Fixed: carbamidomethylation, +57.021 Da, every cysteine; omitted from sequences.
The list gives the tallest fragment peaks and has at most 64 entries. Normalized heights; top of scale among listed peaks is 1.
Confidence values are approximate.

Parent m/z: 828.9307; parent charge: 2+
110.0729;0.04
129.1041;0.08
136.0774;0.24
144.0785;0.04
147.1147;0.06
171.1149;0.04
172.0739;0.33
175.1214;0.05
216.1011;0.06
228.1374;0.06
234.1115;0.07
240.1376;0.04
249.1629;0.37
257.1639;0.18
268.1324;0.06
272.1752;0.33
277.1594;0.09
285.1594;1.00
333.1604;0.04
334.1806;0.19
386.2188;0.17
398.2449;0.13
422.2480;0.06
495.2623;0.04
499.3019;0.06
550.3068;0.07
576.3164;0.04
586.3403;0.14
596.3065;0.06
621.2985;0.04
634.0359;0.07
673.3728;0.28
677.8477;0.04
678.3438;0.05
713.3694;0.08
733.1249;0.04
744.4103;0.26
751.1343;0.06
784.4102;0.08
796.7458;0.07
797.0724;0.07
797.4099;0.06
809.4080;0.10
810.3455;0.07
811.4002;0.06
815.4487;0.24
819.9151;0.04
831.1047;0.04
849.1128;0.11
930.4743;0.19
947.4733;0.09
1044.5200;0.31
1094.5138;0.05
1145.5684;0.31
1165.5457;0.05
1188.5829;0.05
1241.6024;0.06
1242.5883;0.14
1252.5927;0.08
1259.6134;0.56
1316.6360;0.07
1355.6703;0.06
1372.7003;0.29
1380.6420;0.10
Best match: NGLLNTNDAASSLNPR [confident]
Elemental formula: C67H113N23O26; Theoretical neutral mass: 1655.8227 Da; Protein match: CdaR family protein (RAK27_02350, A0AAW9K137); Residues: 32-47; Measured neutral mass: 1655.847 Da
Peaks accounted for:
175.1214: y1
272.1752: y2
386.2188: y3
499.3019: y4
586.3403: y5
673.3728: y6
744.4103: y7
815.4487: y8
930.4743: y9
1044.5200: y10
1145.5684: y11
1259.6134: y12
1372.7003: y13
172.0739: b2
285.1594: b3
398.2449: b4
1241.6024: y12-H2O
1242.5883: y12-NH3
1355.6703: y13-NH3
677.8477: y13-H2O²⁺
678.3438: y13-NH3²⁺
268.1324: b3-NH3
495.2623: b5-NH3
596.3065: b6-NH3
144.0785: a2
257.1639: a3
171.1149: internal-GL
216.1011: internal-NT
228.1374: internal-LN

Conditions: The sample: material: bacterial cells; medium: meat simulation medium; time: exponential growth phase. Proteolysis: trypsin. Instrument: Q Exactive HF-X (fragmentation by HCD).